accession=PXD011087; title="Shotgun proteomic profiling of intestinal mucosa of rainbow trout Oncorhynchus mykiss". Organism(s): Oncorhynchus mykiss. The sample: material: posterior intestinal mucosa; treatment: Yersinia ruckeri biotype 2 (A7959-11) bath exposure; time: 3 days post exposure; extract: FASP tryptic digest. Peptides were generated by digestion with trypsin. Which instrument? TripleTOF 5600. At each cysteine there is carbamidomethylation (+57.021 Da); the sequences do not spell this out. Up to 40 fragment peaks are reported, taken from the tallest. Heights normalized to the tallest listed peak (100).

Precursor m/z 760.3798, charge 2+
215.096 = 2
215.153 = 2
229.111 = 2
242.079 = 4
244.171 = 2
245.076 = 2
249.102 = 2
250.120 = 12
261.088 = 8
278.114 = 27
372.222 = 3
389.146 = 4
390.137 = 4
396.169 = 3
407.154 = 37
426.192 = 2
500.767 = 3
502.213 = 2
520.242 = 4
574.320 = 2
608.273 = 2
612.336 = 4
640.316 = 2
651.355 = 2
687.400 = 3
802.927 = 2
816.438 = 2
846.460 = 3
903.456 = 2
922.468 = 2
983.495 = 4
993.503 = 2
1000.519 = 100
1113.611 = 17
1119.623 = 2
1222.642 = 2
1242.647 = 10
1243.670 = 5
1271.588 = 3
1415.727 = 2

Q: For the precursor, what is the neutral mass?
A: The neutral mass is 1518.745 Da, from (m/z − 1.00728) × 2.

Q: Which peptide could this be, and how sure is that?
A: {"NYEIPSELGGVWR": 0.99}

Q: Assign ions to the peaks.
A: 250.120 [a2], 261.088 [b2-NH3], 278.114 [b2], 389.146 [b3-H2O], 390.137 [b3-NH3], 407.154 [b3], 500.767 [y9(2+)], 520.242 [b4], 574.320 [y5], 687.400 [y6], 816.438 [y7], 903.456 [y8], 983.495 [y9-NH3], 1000.519 [y9], 1113.611 [y10], 1242.647 [y11]

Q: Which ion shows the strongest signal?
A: The ion at m/z 1000.519 is y9, corresponding to the last 9 residues (PSELGGVWR), charge 1+.

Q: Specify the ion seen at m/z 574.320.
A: m/z 574.320 represents y5, namely the last 5 residues (GGVWR), charge 1+.

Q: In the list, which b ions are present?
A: b2, b3 and b4.

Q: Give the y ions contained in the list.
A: y5, y6, y7, y8, y9, y10 and y11.